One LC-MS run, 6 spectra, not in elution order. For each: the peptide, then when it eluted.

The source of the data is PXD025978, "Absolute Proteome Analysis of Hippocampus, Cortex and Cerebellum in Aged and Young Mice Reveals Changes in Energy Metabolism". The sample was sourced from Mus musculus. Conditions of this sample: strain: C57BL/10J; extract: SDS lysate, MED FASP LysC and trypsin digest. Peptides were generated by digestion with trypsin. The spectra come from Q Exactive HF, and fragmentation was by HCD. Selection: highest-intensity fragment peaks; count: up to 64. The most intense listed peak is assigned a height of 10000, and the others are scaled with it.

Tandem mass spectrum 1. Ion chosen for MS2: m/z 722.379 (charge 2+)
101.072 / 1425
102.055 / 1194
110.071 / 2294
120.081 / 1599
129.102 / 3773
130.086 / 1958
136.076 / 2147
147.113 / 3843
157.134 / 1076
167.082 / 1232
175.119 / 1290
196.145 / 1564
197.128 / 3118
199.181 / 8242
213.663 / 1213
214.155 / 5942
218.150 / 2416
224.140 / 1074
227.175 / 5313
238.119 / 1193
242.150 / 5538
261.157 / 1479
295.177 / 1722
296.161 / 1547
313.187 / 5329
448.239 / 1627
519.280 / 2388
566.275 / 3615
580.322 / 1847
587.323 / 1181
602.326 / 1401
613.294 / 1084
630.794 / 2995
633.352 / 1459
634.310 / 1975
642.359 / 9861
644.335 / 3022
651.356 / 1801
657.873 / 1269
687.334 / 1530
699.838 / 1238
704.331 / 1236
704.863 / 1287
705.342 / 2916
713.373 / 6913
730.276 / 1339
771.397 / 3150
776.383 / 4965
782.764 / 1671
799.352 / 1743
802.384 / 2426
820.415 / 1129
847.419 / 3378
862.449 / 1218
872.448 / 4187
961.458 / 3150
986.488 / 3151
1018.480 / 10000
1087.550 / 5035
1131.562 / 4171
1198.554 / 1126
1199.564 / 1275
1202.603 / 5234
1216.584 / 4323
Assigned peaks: 1018.480 y11, 713.373 precursor-H2O^2+, 214.155 a2, 242.150 b2, 313.187 b3, 1202.603 y13, 776.383 y8, 1131.562 y12, 147.113 y1, 129.102 y1-H2O, 847.419 y9, 961.458 y10, 705.342 y7, 218.150 y2, 519.280 y5, 634.310 y6, 130.086 y1-NH3, 295.177 b3-H2O, 448.239 y4, 296.161 b3-NH3, 687.334 y7-H2O, 101.072 a1, 102.055 imm. E, 224.140 b2-H2O
Peptide matches:
  QLALGNAAADATEAK	very high
Elution time: 55.2 minutes

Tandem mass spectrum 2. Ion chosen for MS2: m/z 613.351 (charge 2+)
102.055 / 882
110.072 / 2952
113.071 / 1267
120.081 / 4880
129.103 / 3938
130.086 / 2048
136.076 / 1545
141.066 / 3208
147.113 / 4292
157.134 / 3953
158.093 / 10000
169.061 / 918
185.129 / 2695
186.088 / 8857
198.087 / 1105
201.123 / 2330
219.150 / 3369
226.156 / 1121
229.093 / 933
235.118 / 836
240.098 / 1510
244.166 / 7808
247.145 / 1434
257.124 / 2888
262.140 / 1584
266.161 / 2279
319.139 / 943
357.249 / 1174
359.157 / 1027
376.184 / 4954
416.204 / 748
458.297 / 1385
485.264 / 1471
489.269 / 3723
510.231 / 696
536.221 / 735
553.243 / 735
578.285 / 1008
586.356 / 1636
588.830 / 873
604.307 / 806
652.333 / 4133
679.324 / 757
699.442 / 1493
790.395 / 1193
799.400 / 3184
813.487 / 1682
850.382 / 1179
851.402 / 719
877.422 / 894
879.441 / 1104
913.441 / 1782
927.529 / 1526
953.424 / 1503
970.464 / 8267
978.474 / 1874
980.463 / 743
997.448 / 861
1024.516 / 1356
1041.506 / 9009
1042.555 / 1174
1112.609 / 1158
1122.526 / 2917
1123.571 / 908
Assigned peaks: 244.166 y2, 147.113 y1, 157.134 a2, 129.103 y1-H2O, 185.129 b2, 130.086 y1-NH3, 813.487 y7, 586.356 y5, 927.529 y8, 699.442 y6, 458.297 y4, 357.249 y3, 1112.609 y10, 226.156 y2-H2O, 510.231 b5-NH3
Peptide matches:
  LANNNLQTLPK	very high
Elution time: 48.0 minutes

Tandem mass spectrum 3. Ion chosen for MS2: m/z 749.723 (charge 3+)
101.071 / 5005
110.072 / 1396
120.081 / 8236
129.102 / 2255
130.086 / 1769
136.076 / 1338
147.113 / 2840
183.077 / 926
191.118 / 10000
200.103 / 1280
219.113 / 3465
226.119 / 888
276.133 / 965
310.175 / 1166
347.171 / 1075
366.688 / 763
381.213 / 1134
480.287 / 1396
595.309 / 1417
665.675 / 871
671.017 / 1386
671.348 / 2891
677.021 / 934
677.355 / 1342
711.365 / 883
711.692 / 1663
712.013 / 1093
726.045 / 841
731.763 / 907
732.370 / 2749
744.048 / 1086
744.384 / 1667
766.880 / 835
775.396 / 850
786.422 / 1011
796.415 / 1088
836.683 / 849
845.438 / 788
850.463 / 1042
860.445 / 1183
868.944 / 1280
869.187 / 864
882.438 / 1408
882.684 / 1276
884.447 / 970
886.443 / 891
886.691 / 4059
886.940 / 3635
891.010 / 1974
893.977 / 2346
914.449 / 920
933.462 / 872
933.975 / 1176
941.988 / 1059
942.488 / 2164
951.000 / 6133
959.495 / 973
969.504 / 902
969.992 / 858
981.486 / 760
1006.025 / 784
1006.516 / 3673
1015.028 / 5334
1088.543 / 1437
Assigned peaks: 191.118 a2, 120.081 imm. F, 951.000 y16^2+, 1015.028 y17^2+, 101.071 imm. Q, 1006.516 y17-NH3^2+, 219.113 b2, 147.113 y1, 732.370 y6, 893.977 y15^2+, 129.102 y1-H2O, 942.488 y16-NH3^2+, 130.086 y1-NH3, 744.384 precursor-NH3^3+ isotope, 1088.543 y9, 595.309 y5, 110.072 imm. H, 480.287 y4, 677.355 y17^3+ isotope, 136.076 imm. Y, 933.975 b16^2+, 310.175 y2, 381.213 y3, 744.048 precursor-NH3^3+, 347.171 b3, 941.988 y16-H2O^2+, 850.463 y14^2+, 786.422 y13^2+, 959.495 y8, 884.447 b15^2+, 276.133 int FQ, 677.021 y17^3+, 969.504 b17^2+, 933.462 b8, 726.045 y18^3+, 1006.025 y17-H2O^2+, 366.688 y6^2+
Peptide matches:
  AFQNSQTRIIENLHDVAYK	very high
Elution time: 75.2 minutes

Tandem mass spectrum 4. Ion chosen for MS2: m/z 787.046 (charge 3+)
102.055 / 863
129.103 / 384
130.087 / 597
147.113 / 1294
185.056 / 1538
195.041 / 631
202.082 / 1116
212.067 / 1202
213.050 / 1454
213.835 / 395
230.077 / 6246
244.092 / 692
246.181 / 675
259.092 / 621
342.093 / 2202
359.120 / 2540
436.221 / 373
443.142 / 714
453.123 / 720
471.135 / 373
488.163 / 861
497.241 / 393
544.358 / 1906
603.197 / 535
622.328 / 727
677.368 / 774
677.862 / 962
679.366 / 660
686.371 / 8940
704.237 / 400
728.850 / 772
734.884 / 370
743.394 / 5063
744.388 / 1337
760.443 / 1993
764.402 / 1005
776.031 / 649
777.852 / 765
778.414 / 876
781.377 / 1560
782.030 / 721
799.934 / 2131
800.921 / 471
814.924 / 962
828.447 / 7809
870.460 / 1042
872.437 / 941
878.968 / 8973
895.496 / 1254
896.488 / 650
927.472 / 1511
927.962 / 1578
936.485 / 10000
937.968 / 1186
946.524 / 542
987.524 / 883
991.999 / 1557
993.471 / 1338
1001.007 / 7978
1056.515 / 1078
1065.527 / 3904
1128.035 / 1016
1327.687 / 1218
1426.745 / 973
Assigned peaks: 936.485 y17^2+, 878.968 y16^2+, 686.371 y12^2+, 1001.007 y18^2+, 828.447 y15^2+, 230.077 b2, 743.394 y13^2+, 1065.527 y19^2+, 359.120 b3, 342.093 b3-NH3, 799.934 y14^2+, 544.358 y4, 991.999 y18-H2O^2+, 927.472 y17-H2O^2+, 213.050 b2-NH3, 147.113 y1, 212.067 b2-H2O, 202.082 a2, 1056.515 y19-H2O^2+, 870.460 y16-NH3^2+, 677.862 y12-NH3^2+, 102.055 imm. E, 488.163 b4, 677.368 y12-H2O^2+, 244.092 int NE, 259.092 int EE, 130.087 y1-NH3, 603.197 b5, 704.237 b6, 129.103 y1-H2O, 471.135 b4-NH3, 734.884 y13-NH3^2+
Peptide matches:
  DNEEDTGLNPGRDSVTN(deam)QIRK	very high
Elution time: 47.6 minutes

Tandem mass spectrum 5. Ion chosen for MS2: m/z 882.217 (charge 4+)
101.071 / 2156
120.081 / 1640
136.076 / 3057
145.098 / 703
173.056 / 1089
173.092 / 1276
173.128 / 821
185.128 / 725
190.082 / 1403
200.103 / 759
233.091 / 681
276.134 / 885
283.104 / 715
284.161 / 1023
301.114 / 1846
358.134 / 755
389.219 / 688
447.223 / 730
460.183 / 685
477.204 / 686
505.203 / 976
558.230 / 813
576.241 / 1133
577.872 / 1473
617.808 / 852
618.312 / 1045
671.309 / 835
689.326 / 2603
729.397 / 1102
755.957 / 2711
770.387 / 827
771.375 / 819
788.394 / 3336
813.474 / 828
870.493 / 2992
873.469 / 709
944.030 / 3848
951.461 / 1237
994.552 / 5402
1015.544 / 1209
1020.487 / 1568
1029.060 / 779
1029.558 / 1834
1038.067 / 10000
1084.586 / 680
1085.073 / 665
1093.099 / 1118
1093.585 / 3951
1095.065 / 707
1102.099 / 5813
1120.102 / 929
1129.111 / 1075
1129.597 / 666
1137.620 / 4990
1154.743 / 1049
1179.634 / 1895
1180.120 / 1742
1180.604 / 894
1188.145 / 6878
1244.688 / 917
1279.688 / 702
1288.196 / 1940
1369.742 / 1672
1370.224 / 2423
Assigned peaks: 1038.067 y17^2+, 1188.145 y20^2+, 1102.099 y18^2+, 994.552 y16^2+, 1137.620 y19^2+, 1093.585 y18-NH3^2+, 944.030 y15^2+, 788.394 b8, 136.076 imm. Y, 870.493 y14^2+, 755.957 y12^2+, 689.326 b7, 101.071 imm. Q, 1288.196 y22^2+, 1179.634 y20-NH3^2+, 301.114 b3, 1029.558 y17-NH3^2+, 1369.742 y23^2+, 120.081 imm. F, 1020.487 b10-H2O, 577.872 y9^2+, 173.092 int TA, 951.461 b9, 576.241 b6, 1093.099 y18-H2O^2+, 173.056 b2, 1129.111 y19-NH3^2+, 1154.743 y9, 505.203 b5, 1244.688 y21^2+, 276.134 int GFA, 671.309 b7-H2O, 813.474 y13^2+, 770.387 b8-H2O, 771.375 b8-NH3, 558.230 b6-H2O, 1029.060 y17-H2O^2+, 200.103 int AQ, 358.134 b4, 185.128 int AL, 283.104 b3-H2O, 145.098 int TA-CO, 1279.688 y22-NH3^2+, 389.219 int GFAL
Peptide matches:
  N(deam)GQGFALVYSITAQSTFNDLQDLREQILRVK	very high
Elution time: 105.6 minutes

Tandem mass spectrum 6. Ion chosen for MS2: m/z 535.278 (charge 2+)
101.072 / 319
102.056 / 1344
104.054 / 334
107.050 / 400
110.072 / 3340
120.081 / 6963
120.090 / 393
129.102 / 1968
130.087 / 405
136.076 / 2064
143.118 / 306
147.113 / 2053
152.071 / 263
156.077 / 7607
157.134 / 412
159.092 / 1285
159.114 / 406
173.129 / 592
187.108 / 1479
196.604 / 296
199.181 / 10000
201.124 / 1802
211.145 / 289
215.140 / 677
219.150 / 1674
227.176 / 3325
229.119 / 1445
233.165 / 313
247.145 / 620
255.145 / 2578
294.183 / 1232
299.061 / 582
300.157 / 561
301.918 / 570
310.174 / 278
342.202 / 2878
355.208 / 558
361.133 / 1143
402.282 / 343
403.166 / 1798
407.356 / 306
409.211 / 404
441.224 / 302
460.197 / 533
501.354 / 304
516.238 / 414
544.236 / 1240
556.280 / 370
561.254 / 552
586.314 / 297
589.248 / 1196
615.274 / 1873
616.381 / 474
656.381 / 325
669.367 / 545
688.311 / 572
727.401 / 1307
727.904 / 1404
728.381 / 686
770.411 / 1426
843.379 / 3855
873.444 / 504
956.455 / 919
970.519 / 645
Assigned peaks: 199.181 a2, 156.077 y1, 843.379 y7, 110.072 imm. H, 227.176 b2, 342.202 b3, 255.145 y2, 615.274 y5, 201.124 int LD-CO, 403.166 int DIAC, 229.119 int LD, 159.092 imm. W, 544.236 y4, 361.133 int ACW, 956.455 y8, 300.157 int DIA, 441.224 y3
Peptide matches:
  ILDIACWVH	very high
Elution time: 101.9 minutes